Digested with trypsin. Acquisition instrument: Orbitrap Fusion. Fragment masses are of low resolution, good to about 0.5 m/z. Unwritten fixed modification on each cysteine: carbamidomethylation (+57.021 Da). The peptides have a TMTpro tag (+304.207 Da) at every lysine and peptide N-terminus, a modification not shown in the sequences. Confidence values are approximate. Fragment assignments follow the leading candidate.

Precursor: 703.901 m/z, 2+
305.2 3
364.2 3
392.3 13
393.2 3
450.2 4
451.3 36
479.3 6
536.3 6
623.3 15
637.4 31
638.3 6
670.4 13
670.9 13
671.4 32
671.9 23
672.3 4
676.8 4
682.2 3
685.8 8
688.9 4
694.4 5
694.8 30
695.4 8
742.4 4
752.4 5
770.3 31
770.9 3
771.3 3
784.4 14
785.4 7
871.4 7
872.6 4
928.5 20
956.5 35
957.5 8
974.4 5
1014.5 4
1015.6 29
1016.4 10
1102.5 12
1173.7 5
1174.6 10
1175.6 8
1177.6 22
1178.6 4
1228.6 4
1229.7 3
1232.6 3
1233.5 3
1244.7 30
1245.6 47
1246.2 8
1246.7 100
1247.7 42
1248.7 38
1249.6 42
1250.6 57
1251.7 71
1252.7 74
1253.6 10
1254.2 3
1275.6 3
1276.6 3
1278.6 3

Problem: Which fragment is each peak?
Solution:
ion	m/z
y2	637.4
y3	784.4
y4	871.4
y5	928.5
y6	1015.6
b1	392.3
b2	479.3
b3	536.3
b4	623.3
b5	770.3
b6	956.5
b5-18	752.4
a1	364.2
a5	742.4
a2 or y1	451.3
p-18^2	694.8
b1 isotope	393.2
y2 isotope	638.3
y3 isotope	785.4
y4 isotope	872.6
b6 isotope	957.5
y6 isotope	1016.4

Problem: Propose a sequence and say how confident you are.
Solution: SSGSFWK
P(correct): 99%